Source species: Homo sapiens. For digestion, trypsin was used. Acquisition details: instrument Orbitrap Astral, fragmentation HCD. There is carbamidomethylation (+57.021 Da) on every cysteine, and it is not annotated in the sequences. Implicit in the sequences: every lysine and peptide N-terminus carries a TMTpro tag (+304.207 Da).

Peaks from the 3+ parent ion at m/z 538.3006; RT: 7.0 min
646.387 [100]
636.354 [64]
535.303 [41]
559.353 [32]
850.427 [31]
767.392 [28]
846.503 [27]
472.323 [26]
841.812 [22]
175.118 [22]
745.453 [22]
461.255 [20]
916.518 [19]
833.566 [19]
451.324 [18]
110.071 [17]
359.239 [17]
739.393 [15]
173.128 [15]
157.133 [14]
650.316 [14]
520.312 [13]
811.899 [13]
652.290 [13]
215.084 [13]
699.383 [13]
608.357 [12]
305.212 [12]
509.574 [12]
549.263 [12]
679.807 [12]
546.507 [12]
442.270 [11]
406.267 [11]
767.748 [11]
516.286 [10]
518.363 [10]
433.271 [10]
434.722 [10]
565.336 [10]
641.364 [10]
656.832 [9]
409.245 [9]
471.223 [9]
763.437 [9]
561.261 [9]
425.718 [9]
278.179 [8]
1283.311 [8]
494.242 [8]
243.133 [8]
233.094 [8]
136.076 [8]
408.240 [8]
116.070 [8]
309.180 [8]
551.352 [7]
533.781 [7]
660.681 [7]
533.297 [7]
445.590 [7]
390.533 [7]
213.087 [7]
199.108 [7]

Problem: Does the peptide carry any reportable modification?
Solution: Negative.

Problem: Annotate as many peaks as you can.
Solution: 175.118 [y1] | 359.239 [y3] | 472.323 [y4] | 559.353 [y5] | 646.387 [y6] | 745.453 [y7] | 846.503 [y8] | 535.303 [b2] | 636.354 [b3] | 767.392 [b4] | 850.427 [b5-H2O] | 608.357 [a3] | 739.393 [a4] | 215.084 [TM-H2O internal] | 233.094 [TM internal] | 305.212 [intact tag]

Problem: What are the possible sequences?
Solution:
- TETMTVSSLAIR - 99%

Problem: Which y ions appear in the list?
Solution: y1, y3, y4, y5, y6, y7 and y8.

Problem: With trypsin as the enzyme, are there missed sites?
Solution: None.